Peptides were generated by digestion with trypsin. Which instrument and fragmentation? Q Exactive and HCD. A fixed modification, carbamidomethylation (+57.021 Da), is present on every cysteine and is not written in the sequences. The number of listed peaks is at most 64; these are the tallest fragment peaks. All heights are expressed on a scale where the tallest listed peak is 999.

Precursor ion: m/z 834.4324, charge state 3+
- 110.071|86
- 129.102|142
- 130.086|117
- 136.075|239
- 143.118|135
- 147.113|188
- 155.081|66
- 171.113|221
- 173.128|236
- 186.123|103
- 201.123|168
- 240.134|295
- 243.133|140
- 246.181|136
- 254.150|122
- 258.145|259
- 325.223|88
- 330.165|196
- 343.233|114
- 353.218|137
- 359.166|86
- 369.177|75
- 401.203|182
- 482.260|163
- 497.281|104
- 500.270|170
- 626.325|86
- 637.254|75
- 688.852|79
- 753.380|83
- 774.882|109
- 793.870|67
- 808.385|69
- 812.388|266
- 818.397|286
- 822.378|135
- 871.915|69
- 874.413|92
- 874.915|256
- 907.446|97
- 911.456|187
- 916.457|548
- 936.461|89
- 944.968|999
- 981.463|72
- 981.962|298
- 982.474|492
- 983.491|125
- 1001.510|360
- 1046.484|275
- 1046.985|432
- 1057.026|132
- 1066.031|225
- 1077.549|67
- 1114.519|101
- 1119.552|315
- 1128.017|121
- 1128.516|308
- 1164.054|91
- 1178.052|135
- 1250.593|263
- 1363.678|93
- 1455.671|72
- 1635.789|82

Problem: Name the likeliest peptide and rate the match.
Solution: {"VASIEIGPVSGQIMHAVGEEGGHVK": "99%"}

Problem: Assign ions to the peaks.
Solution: 147.11 is y(1)+, 246.18 is y(2)+, 497.28 is y(5)+, 626.33 is y(6)+, 812.39 is y(8)+, 911.46 is y(9)+, 1119.55 is y(11)+, 1250.59 is y(12)+, 1363.68 is y(13)+, 774.88 is y(15)++, 1635.79 is y(16)+, 818.40 is y(16)++, 916.46 is y(18)++, 944.97 is y(19)++, 1001.51 is y(20)++, 1066.03 is y(21)++, 171.11 is b(2)+, 258.15 is b(3)+, 500.27 is b(5)+, 129.10 is y(1)-H2O+, 130.09 is y(1)-NH3+, 907.45 is y(18)-H2O++, 936.46 is y(19)-NH3++, 1057.03 is y(21)-H2O++, 240.13 is b(3)-H2O+, 353.22 is b(4)-H2O+, 482.26 is b(5)-H2O+, 143.12 is a(2)+, 155.08 is internal-GP, 173.13 is internal-SI-CO, 201.12 is internal-SI, 243.13 is internal-IE, 254.15 is internal-GPV, 330.17 is internal-SIE, 401.20 is internal-ASIE, 110.07 is imm H

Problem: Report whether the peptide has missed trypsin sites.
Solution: None were missed.